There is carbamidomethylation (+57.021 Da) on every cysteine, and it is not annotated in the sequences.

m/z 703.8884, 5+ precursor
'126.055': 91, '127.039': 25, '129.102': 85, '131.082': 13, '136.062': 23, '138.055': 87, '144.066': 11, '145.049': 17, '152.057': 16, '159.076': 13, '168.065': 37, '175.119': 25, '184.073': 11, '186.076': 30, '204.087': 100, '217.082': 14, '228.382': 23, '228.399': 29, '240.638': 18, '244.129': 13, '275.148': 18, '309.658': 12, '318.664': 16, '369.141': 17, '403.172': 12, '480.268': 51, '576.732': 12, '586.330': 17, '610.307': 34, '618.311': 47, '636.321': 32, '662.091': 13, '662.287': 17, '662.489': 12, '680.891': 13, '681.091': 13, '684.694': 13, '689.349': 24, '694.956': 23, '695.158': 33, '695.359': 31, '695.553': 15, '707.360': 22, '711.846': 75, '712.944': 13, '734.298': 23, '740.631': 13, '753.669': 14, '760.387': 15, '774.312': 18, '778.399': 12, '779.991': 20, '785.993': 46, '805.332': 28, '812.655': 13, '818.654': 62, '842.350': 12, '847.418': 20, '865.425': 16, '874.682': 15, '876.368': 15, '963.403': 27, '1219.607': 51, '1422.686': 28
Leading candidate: KDTDGSRPS[Phospho]SALSSRS[Phospho]DDGGTTDVSAASS[Phospho]PAHR, probability 10%; or KDTDGS[Phospho]RPSSALS[Phospho]SRSDDGGTTDVSAASS[Phospho]PAHR, probability 10%; or KDTDGS[Phospho]RPS[Phospho]SALSSRSDDGGTTDVSAASS[Phospho]PAHR, probability 10%; or KDTDGSRPS[Phospho]S[Phospho]ALSSRSDDGGTTDVSAASS[Phospho]PAHR, probability 10%; or none of these, probability 60%
The peaks do not settle the modification site.
Precursor neutral mass: 3514.406 Da
What each peak is under the best match: 175.119 is y1+, 240.638 is y4++, 244.129 is b2+, 275.148 is y5-H3PO4++, 318.664 is y6-H3PO4++, 403.172 is y7++, 480.268 is y4+, 636.321 is y6-H3PO4+, 707.360 is y7-H3PO4+, 712.944 is b20+++, 734.298 is y6+, 778.399 is y8-H3PO4+, 805.332 is y7+, 818.654 is b23+++, 865.425 is y9-H3PO4+, 876.368 is y8+, 963.403 is y9+

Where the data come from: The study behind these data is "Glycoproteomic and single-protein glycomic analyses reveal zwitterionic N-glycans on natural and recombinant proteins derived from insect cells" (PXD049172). The study covers Spodoptera frugiperda and Trichoplusia ni. Conditions of this sample: strain: Sf9; material: whole cell lysate; medium: IPL-41 medium without additives; time: 4 days; extract: tryptic glycopeptides, IP-HILIC enriched; fraction: IP-HILIC fraction 35. Peptides were generated by digestion with trypsin. Analysis was carried out on Orbitrap Exploris 480.